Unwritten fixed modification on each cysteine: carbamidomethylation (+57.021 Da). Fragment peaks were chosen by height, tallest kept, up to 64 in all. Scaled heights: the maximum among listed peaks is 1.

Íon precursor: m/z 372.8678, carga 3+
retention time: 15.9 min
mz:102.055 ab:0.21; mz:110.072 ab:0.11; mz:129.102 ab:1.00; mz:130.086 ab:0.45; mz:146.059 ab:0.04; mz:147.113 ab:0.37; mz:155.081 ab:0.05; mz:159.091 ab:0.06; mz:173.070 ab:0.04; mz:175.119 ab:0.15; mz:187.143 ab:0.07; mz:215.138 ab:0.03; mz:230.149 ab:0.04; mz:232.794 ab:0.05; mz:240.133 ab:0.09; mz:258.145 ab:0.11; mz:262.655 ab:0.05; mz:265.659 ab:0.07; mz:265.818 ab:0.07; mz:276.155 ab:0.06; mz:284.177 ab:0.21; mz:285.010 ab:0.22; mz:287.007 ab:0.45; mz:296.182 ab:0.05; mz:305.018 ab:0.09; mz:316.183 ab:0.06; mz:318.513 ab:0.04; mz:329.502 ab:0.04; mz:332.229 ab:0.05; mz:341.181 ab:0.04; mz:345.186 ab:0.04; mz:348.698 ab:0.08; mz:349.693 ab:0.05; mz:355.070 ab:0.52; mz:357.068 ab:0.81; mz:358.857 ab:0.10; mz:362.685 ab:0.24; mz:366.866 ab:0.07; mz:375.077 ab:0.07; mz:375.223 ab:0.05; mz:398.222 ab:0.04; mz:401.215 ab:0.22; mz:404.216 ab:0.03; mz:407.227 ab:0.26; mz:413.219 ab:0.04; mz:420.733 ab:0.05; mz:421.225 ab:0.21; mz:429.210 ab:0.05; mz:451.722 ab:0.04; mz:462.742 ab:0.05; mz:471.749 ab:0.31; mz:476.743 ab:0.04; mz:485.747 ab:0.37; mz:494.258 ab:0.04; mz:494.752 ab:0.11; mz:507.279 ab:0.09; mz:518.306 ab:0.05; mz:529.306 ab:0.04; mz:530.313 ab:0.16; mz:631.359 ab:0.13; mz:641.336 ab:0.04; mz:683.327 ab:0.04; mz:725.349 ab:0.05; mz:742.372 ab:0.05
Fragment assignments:
147.11 y1
276.16 y2
375.22 y3
262.66 b5 2+
742.37 b6
421.23 b7 2+
485.75 b8 2+
129.10 y1-H2O
130.09 y1-NH3
258.15 y2-H2O
471.75 y8-H2O 2+
296.18 b2-NH3
507.28 b5-NH3
725.35 b6-NH3
362.69 b6-H2O 2+
476.74 b8-H2O 2+
366.87 precursor-H2O 3+
102.06 immonium E
159.09 immonium W
Hits:
1) RRPGGW[Dioxidation]VEK [90%]
Chemical formula: C48H77N17O14 | Error: -1.8 ppm | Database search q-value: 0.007 | Protein: Sodium/potassium-transporting ATPase subunit alpha-1 (Atp1a1, Q8VDN2) | Taxon: Mus musculus | Order taken from the database: R1-G5

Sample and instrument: Sample: Mus musculus. Conditions of this sample: genotype: wild type; material: kidney; extract: integral membrane fraction (carbonate-extracted); time: adult. Digestion enzyme: trypsin.